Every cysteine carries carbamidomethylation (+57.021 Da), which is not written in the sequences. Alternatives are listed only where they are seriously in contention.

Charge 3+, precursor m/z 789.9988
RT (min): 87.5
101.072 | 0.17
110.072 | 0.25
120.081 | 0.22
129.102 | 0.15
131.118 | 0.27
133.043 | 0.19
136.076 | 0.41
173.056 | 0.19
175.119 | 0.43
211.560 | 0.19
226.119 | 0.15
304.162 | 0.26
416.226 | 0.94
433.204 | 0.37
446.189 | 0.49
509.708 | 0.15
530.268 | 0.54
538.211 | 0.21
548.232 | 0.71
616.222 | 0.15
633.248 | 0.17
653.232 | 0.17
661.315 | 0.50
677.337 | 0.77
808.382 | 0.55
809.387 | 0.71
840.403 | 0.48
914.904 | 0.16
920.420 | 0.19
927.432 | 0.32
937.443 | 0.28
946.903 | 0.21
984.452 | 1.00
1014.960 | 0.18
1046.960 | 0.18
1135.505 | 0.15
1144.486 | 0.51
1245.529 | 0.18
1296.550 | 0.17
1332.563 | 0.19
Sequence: MCGNAVSAGTSSTCGSYFNPGSR
P(correct): 99%
Next best: none close
Mods: only the fixed ones
Error: +2.9 ppm
Neutral mass: 2366.975 Da
Peak annotations:
101.072 | 0.17 ?
110.072 | 0.25 ?
120.081 | 0.22 immonium F
129.102 | 0.15 ?
131.118 | 0.27 ?
133.043 | 0.19 immonium C(cam)
136.076 | 0.41 immonium Y
173.056 | 0.19 ?
175.119 | 0.43 y1
211.560 | 0.19 ?
226.119 | 0.15 ?
304.162 | 0.26 ?
416.226 | 0.94 y4
433.204 | 0.37 ?
446.189 | 0.49 ?
509.708 | 0.15 ?
530.268 | 0.54 y5
538.211 | 0.21 ?
548.232 | 0.71 ?
616.222 | 0.15 b6-NH3
633.248 | 0.17 b6
653.232 | 0.17 ?
661.315 | 0.50 ?
677.337 | 0.77 y6
808.382 | 0.55 ?
809.387 | 0.71 ?
840.403 | 0.48 y7
914.904 | 0.16 ?
920.420 | 0.19 ?
927.432 | 0.32 y8
937.443 | 0.28 ?
946.903 | 0.21 ?
984.452 | 1.00 y9
1014.960 | 0.18 ?
1046.960 | 0.18 ?
1135.505 | 0.15 ?
1144.486 | 0.51 y10
1245.529 | 0.18 y11
1296.550 | 0.17 ?
1332.563 | 0.19 y12

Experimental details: Sample source (organism): Homo sapiens. Recorded for this sample: material: stimulated saliva; extract: LysC and trypsin digest; method: nano-LC C18 reversed phase, Q Exactive HF, top12 DDA HCD. The experiment used HCD for fragmentation.